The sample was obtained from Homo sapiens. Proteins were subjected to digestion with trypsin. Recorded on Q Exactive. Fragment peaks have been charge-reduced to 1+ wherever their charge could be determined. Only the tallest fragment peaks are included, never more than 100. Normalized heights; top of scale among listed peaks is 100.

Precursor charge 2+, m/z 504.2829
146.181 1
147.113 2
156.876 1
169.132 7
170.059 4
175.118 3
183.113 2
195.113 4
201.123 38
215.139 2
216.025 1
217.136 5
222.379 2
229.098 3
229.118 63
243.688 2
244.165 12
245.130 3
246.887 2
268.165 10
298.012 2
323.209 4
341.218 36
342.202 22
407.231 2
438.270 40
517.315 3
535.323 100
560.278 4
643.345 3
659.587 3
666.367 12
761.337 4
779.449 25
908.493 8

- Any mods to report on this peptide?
  No, none to report.

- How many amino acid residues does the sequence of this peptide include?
  Residue count: 9.

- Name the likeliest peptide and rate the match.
  VEIMPPPPK (confident, 99%)

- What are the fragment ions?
  147.113 y1
195.113 int PP
201.123 a2
217.136 int IM-CO
229.118 b2
244.165 y2
245.130 int IM
268.165 y5 2+
323.209 y3-H2O
341.218 y3
342.202 b3
438.270 y4
535.323 y5
666.367 y6
779.449 y7
908.493 y8

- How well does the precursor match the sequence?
  The theoretical m/z is 504.2833, which gives an error of -0.9 ppm.